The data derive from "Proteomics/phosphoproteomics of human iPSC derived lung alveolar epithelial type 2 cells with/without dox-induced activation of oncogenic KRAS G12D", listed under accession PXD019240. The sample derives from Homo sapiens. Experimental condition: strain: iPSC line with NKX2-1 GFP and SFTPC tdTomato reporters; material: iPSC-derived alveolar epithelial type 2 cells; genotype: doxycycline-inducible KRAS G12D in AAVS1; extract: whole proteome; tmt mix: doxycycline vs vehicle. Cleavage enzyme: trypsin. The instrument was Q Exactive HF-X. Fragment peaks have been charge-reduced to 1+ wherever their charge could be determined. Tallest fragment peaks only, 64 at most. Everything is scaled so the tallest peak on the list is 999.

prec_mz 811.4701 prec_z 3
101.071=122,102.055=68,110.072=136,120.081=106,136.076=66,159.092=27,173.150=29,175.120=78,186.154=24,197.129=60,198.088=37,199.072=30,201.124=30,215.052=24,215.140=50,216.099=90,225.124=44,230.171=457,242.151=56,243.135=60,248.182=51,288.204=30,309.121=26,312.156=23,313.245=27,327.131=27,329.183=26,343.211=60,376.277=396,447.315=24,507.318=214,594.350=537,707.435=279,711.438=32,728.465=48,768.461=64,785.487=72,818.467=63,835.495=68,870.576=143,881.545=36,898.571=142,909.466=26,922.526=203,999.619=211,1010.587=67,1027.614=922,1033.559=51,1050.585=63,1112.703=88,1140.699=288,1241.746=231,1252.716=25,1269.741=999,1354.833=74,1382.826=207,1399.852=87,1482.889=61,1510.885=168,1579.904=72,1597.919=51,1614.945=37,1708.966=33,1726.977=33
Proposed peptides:
#1 [TMT6plex]-RTLQGLEIELQSQLSMK[TMT6plex] 90%
#2 [TMT6plex]-RTIQGLEIELQSQLSMK[TMT6plex] 5%
Elemental formula: C100[13C]8H188N26[15N]2O32S
Monoisotopic mass: 2431.3874 Da
Precursor error: +0.4 ppm
Intensity explained: 87%
Backbone bonds with an ion: 13 of 16
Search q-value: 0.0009
Measured neutral mass: 2431.388 Da
Peak assignments (best match): 1269.741 is b(9); 1027.614 is b(7); 594.350 is y(3); 230.171 is cleaved tag; 376.277 is y(1); 1140.699 is b(8); 707.435 is y(4); 1241.746 is a(9); 507.318 is y(2); 999.619 is a(7); 1382.826 is b(10); 922.526 is y(6); 1510.885 is b(11); 870.576 is a(6); 898.571 is b(6); 101.071 is immonium Q; 216.099 is int(QS); 1112.703 is a(8); 1354.833 is a(10); 1579.904 is b(12)-H2O; 785.487 is b(5); 835.495 is y(5); 102.055 is immonium E; 1010.587 is b(7)-NH3; 768.461 is b(5)-NH3; 1050.585 is y(7); 818.467 is y(5)-NH3; 1482.889 is a(11); 197.129 is int(TL-H2O); 243.135 is int(LE); 242.151 is int(LQ); 1033.559 is y(7)-NH3; 1597.919 is b(12); 215.140 is int(TL); 728.465 is b(4); 225.124 is int(LE-H2O); 198.088 is int(QS-H2O); 881.545 is b(6)-NH3; 711.438 is b(4)-NH3; 201.124 is int(LS); 329.183 is int(LQS); 1252.716 is b(9)-NH3